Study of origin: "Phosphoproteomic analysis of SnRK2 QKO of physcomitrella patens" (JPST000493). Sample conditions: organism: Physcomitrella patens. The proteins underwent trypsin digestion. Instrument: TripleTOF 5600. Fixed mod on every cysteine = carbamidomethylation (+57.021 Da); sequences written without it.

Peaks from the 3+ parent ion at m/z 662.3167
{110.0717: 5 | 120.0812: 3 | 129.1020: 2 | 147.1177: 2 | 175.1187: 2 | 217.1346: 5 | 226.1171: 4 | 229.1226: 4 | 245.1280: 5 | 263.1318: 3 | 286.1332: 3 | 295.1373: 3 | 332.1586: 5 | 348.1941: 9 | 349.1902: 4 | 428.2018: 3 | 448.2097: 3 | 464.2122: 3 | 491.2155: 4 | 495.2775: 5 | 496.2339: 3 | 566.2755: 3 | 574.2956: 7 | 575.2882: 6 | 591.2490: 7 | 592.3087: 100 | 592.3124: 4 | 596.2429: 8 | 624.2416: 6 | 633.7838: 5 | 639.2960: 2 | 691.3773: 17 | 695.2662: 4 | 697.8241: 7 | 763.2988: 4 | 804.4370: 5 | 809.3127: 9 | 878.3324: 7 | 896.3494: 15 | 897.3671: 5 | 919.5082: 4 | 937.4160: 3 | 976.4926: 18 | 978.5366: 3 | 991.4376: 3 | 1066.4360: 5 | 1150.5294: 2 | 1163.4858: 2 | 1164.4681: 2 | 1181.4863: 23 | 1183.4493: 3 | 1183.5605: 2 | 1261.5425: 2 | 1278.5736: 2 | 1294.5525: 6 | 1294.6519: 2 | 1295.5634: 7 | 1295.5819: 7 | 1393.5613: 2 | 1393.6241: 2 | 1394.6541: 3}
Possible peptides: {"DENGAHANSLGDLVPFSNK": 0.99}
Elemental formula: C84H129N25O31
Monoisotopic mass: 1983.9286 Da
Explained intensity: 71%
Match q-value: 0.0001
Observed mass: 1983.928 Da
Order not shown by the fragments: D1-H6, P15-F16, S17-K19
Fragment matches:
{110.0717: 5 immonium H | 120.0812: 3 immonium F | 129.1020: 2 y1-H2O+ | 147.1177: 2 ? | 175.1187: 2 ? | 217.1346: 5 PF-CO internal | 226.1171: 4 ? | 229.1226: 4 ? | 245.1280: 5 PF internal | 263.1318: 3 ? | 286.1332: 3 ? | 295.1373: 3 ? | 332.1586: 5 PFS internal | 348.1941: 9 y3+ | 349.1902: 4 ? | 428.2018: 3 ? | 448.2097: 3 ? | 464.2122: 3 ? | 491.2155: 4 ? | 495.2775: 5 ? | 496.2339: 3 ? | 566.2755: 3 ? | 574.2956: 7 y5-H2O+ | 575.2882: 6 y5-NH3+ | 591.2490: 7 b12++ | 592.3087: 100 y5+ | 592.3124: 4 ? | 596.2429: 8 a6+ | 624.2416: 6 b6+ | 633.7838: 5 ? | 639.2960: 2 ? | 691.3773: 17 y6+ | 695.2662: 4 b7+ | 697.8241: 7 ? | 763.2988: 4 ? | 804.4370: 5 ? | 809.3127: 9 b8+ | 878.3324: 7 b9-H2O+ | 896.3494: 15 b9+ | 897.3671: 5 ? | 919.5082: 4 ? | 937.4160: 3 ? | 976.4926: 18 y9+ | 978.5366: 3 ? | 991.4376: 3 b10-H2O+ | 1066.4360: 5 b11+ | 1150.5294: 2 ? | 1163.4858: 2 b12-H2O+ | 1164.4681: 2 b12-NH3+ | 1181.4863: 23 b12+ | 1183.4493: 3 ? | 1183.5605: 2 ? | 1261.5425: 2 ? | 1278.5736: 2 ? | 1294.5525: 6 b13+ | 1294.6519: 2 ? | 1295.5634: 7 b13+ isotope | 1295.5819: 7 ? | 1393.5613: 2 ? | 1393.6241: 2 b14+ | 1394.6541: 3 ?}